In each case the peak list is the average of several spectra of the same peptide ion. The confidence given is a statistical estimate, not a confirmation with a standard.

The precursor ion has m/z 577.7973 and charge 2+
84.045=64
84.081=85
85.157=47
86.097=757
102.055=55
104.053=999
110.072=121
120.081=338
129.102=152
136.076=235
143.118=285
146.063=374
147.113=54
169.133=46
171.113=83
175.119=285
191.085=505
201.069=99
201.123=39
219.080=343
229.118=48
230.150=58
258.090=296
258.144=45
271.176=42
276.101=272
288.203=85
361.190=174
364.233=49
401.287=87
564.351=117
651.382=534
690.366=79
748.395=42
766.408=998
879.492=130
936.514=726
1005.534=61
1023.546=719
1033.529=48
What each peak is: 86.097 (immonium L/I) | 104.053 (immonium M) | 136.076 (immonium Y) | 143.118 (GI-CO internal) | 171.113 (GI internal) | 175.119 (y(1)) | 191.085 (a(2)) | 201.069 (b(2)-H2O) | 201.123 (ID-CO internal) | 219.080 (b(2)) | 229.118 (ID internal) | 258.090 (b(3)-H2O) | 258.144 (SGI internal) | 271.176 (y(2)-NH3) | 276.101 (b(3)) | 288.203 (y(2)) | 401.287 (y(3)) | 564.351 (y(4)) | 651.382 (y(5)) | 748.395 (y(6)-H2O) | 766.408 (y(6)) | 879.492 (y(7)) | 936.514 (y(8)) | 1005.534 (y(9)-H2O) | 1023.546 (y(9))
Putative peptide: MSGIDSYLLR (prob. 0.99)
Bond coverage: 9 of 9
Protein match: Protein YeeZ (yeeZ, P0AD12)
Residues: 42-51

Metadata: Sample source (organism): Escherichia coli. Fragmentation: HCD.